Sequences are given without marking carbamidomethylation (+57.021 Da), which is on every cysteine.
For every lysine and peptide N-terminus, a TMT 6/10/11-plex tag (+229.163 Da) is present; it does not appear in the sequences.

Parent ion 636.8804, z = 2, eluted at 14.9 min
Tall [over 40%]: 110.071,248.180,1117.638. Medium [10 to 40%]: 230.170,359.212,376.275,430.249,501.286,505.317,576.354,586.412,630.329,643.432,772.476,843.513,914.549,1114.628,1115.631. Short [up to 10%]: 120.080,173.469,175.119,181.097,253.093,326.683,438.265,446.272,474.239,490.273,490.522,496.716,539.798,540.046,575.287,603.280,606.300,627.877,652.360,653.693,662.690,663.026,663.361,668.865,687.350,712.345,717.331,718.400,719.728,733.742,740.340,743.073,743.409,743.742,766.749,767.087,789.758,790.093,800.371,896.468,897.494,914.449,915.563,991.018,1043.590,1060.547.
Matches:
1. EAAEGPLK (almost certain, 99%)
Elemental formula: C51[13C]8H99N11[15N]2O17 | Calculated monoisotopic mass: 1271.7491 Da | Explained intensity: 29% | Protein match: Glyceraldehyde-3-phosphate dehydrogenase (CTHT_0004880, G0RXZ8) | Species: Chaetomium thermophilum | Order not shown by the fragments: P6-L7
Peak annotations: 230.170 is cleaved tag, 359.212 is b1+, 376.275 is y1+, 430.249 is b2+, 501.286 is b3+, 586.412 is y3+, 627.877 is parent-H2O++, 630.329 is b4+, 643.432 is y4+, 687.350 is b5+, 772.476 is y5+, 843.513 is y6+, 897.494 is b7+, 914.549 is y7+

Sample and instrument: The sample was taken from Thermochaetoides thermophila. Sample conditions: strain: CGMCC 3.17990; material: mycelium; medium: CCM medium; time: 3 days growth; temperature: 30, 50 and 55 °C mixed in one TMT set; fraction: 9. The proteins were cleaved with trypsin. Instrument: Q Exactive Plus (fragmentation by HCD).